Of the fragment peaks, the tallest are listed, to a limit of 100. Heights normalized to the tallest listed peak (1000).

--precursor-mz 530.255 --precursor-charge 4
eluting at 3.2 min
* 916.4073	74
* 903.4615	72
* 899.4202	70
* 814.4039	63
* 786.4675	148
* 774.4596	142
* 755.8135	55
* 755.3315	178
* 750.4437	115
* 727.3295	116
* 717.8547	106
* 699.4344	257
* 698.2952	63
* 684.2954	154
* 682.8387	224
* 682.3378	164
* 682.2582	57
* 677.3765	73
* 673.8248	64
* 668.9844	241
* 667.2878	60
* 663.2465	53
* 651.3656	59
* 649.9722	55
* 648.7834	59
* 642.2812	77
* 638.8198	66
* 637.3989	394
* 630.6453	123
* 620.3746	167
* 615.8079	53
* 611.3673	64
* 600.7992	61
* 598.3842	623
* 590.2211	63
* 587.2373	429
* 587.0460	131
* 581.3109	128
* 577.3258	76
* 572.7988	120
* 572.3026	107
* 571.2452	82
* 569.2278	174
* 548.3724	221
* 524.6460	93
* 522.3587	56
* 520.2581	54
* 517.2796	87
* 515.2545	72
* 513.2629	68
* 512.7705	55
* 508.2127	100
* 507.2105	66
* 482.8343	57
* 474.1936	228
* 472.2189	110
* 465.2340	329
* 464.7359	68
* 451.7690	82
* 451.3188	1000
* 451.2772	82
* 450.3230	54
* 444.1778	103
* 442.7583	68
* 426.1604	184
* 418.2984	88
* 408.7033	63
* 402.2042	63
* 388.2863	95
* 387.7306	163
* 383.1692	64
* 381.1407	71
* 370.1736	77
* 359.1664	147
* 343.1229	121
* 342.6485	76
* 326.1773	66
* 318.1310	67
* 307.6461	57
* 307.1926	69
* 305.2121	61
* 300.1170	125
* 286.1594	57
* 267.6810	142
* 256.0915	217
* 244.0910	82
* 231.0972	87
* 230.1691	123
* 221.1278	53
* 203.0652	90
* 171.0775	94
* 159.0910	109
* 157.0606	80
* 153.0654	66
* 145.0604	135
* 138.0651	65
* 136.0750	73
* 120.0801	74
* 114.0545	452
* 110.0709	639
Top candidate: (+42.01)-ADSRDPASDQMQHWK(+304.21)
Match probability: 99%
Molecular formula: C83[13C]7H137N25[15N]2O30S
Bonds covered: 13 of 14
Protein match: Catalase (CAT, P04040)
Position in protein: 2-16
Protein's organism: Homo sapiens
Precursor neutral mass: 2116.991 Da
Fragment ions:
- Imm-H, 110.07
- b1, 114.05
- Imm-W, 159.09
- int(DS), 203.07
- int(DQ), 244.09
- intact tag, 305.21
- b6++, 342.65
- int(DSR), 359.17
- y3++, 387.73
- y1, 451.32
- y4++, 451.77
- b4, 472.22
- int(DSRD), 474.19
- y5++, 517.28
- b5-H2O, 569.23
- y6-NH3++, 572.80
- y6++, 581.31
- b5, 587.24
- y2-NH3, 620.37
- y13+++, 630.65
- y2, 637.40
- y7++, 638.82
- y14+++, 668.98
- y8-NH3++, 673.82
- y8++, 682.34
- y8++ M+1, 682.84
- b6, 684.30
- y9++, 717.85
- a7, 727.33
- b7, 755.33
- y3, 774.46

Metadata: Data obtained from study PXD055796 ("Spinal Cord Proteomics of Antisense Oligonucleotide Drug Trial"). Derived from Homo sapiens. Conditions of this sample: run type: fraction series; material: spinal cord tissue; extract: high-pH reversed-phase peptide fraction; fraction: 43. Protein cleavage by trypsin. The measurements used Orbitrap Astral as the mass spectrometer and HCD for fragmentation.